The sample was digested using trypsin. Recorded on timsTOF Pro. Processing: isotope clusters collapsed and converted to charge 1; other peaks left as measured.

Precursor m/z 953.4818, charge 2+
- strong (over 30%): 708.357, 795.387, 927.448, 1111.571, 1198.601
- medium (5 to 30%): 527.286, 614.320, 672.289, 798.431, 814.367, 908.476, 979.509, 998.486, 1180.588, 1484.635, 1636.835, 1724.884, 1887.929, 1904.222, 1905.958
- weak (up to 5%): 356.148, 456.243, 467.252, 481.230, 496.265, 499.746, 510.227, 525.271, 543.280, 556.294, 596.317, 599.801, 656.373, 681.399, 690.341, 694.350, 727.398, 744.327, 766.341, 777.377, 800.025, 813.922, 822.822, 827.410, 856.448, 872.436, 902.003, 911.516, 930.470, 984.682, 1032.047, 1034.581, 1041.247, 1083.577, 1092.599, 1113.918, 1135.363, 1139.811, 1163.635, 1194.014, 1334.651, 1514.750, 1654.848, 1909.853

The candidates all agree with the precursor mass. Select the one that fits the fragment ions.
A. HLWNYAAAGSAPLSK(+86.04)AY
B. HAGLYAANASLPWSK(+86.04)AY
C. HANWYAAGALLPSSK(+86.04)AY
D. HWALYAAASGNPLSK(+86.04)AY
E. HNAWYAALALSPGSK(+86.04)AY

Which one? E, HNAWYAALALSPGSK(+86.04)AY. Matches among the b and y ions: 5 for A, 3 for B, 7 for C, 3 for D and 18 for E.

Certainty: high, 90%
Interpreted peaks:
708.357: y6
795.387: y7
1111.571: b10
1198.601: b11
927.448: b8
998.486: b9
1905.958: prec
979.509: y9
814.367: b7
1724.884: b16
908.476: y8
672.289: b5
527.286: internal PGSK(+86.04)A
1180.588: b11-18
1092.599: y10
1654.848: y15
456.243: internal PGSK(+86.04)
467.252: y3
599.801: b11^2
690.341: y6-18
1163.635: y11
777.377: y7-18
556.294: b10^2
1083.577: a10
499.746: b9^2
1334.651: b13-18